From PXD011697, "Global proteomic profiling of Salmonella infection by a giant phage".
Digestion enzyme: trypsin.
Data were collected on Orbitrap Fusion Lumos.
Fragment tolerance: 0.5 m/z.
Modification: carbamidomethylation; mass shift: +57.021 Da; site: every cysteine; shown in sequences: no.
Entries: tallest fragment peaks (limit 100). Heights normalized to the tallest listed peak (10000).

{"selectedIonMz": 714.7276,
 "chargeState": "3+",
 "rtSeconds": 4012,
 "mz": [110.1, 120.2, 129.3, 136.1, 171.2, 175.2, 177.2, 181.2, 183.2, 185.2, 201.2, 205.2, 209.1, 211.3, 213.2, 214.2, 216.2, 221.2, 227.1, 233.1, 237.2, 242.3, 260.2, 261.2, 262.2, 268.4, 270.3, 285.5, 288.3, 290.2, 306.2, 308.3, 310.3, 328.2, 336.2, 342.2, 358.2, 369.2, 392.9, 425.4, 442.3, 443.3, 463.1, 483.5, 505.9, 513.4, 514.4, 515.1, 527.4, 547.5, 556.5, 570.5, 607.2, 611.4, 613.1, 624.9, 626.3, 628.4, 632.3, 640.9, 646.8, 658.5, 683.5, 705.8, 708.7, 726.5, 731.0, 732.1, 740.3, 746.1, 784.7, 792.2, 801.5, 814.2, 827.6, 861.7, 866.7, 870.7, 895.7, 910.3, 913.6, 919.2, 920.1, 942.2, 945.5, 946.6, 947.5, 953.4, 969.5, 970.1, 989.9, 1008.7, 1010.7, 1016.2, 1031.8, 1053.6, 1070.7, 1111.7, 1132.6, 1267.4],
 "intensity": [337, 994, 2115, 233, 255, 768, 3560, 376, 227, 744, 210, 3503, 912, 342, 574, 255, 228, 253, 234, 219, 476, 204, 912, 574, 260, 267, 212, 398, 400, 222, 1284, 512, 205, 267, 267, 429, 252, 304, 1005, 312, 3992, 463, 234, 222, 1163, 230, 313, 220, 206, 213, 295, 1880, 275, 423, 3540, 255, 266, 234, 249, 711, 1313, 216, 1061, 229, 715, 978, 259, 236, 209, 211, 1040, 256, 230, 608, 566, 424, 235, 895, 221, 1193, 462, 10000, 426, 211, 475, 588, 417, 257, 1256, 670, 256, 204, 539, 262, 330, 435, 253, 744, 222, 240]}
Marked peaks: [(175.2, "y1"), (442.3, "y4"), (570.5, "y5"), (683.5, "y6"), (784.7, "y7"), (392.9, "y7++"), (913.6, "y8"), (1010.7, "y9"), (505.9, "y9++"), (1111.7, "y10"), (556.5, "y10++"), (870.7, "y15++"), (919.2, "y16++"), (613.1, "y16+++"), (969.5, "y17++"), (646.8, "y17+++"), (205.2, "b2"), (306.2, "b3"), (1132.6, "b10"), (328.2, "y3-NH3"), (425.4, "y4-NH3"), (910.3, "y16-H2O++"), (801.5, "b7-H2O"), (177.2, "a2"), (120.2, "imm F"), (443.3, "y4 13C")]
Putative IDs: {"GFTPLFRPDTPETLKPAVR": "leaning", "GFTPLFRPDTPETIKPAVR": "doubtful"}
I/L variants: identical fragment masses.
Measured neutral mass: 2141.161 Da